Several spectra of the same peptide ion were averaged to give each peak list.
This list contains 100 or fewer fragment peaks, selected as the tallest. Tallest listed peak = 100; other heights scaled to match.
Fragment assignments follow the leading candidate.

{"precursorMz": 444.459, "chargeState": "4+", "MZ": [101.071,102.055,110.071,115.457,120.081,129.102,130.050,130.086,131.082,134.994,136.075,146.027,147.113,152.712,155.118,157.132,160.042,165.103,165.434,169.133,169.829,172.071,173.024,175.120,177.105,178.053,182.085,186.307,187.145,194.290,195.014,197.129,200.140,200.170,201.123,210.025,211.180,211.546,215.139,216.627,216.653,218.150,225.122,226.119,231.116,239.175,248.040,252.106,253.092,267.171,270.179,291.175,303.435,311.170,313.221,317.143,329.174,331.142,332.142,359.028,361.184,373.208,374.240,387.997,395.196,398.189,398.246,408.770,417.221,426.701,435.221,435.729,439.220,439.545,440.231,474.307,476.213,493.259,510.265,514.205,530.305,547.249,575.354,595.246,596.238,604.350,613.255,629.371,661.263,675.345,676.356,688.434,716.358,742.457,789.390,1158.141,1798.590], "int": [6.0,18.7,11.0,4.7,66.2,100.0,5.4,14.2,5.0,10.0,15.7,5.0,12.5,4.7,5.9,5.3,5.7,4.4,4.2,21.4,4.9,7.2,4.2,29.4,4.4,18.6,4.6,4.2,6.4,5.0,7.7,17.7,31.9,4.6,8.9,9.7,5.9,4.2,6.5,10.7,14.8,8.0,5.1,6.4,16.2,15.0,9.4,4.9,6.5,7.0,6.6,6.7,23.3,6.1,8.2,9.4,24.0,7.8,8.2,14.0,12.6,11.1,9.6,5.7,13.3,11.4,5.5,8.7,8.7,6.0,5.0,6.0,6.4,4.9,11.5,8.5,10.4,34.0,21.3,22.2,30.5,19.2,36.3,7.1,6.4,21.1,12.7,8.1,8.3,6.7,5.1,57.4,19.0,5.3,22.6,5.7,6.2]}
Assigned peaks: 175.120 [y1]; 361.184 [y3]; 476.213 [y4]; 547.249 [y5]; 675.345 [y6]; 789.390 [y7]; 395.196 [y7^2]; 493.259 [y9^2]; 329.174 [y9^3]; 514.205 [b4]; 331.142 [b5^2]; 435.729 [y8-H2O^2]; 311.170 [int PVN]; 102.055 [immonium E]; 110.071 [immonium H]; 120.081 [immonium F]; 676.356 [y6 M+1]
Best match: FNHDFEPVNKADADR
Estimated probability: 0.99
Modifications: none; Molecular formula: C77H111N23O26; Bond coverage: 9 of 14; Residues the ladder does not order: F1-D4, P7-V8, A13-D14

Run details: Sample from Escherichia coli. Fragmented by HCD.